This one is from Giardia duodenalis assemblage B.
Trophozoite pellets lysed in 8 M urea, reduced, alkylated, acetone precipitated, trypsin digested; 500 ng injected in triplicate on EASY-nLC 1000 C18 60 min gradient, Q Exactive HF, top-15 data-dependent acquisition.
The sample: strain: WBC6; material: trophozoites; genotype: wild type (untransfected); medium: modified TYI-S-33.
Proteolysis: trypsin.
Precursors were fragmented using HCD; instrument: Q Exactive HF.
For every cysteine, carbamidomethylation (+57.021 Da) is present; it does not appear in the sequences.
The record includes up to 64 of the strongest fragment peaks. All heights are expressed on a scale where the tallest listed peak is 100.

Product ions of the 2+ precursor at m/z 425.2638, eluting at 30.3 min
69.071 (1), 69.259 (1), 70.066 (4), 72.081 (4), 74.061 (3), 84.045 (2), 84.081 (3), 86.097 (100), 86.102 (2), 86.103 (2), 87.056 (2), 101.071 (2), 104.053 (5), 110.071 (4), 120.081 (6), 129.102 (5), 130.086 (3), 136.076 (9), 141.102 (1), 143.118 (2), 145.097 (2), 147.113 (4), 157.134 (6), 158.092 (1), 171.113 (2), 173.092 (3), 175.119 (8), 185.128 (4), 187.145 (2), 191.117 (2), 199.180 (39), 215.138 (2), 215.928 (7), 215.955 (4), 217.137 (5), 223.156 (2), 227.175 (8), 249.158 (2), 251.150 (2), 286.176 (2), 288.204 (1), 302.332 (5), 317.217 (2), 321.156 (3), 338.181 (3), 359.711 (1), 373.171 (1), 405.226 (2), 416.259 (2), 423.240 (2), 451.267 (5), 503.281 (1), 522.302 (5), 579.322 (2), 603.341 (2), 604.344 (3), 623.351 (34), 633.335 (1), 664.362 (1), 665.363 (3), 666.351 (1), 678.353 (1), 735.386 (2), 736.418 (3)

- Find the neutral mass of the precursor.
  Result 848.513 Da; calc: (m/z − 1.00728) × 2.

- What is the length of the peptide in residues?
  It has 7 residues.

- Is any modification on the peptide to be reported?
  None.

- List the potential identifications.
  - LITALYR, probability 0.99

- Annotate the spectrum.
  {"175.119": "y1 +R", "338.181": "y2 +Y", "451.267": "y3 +L", "522.302": "y4 +A", "623.351": "y5 +T", "227.175": "b2 +LI", "158.092": "y1-NH3", "321.156": "y2-NH3", "359.711": "y6-H2O^2", "199.180": "a2", "416.259": "precursor-H2O^2", "145.097": "TA-CO internal", "157.134": "AL-CO internal", "173.092": "TA internal", "185.128": "AL internal", "187.145": "IT-CO internal", "215.138": "IT internal", "286.176": "ITA internal", "74.061": "Imm-T", "86.097": "Imm-L/I", "136.076": "Imm-Y"}

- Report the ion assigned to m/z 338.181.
  Peak m/z 338.181 -> y2: the last 2 residues (YR), charge 1+.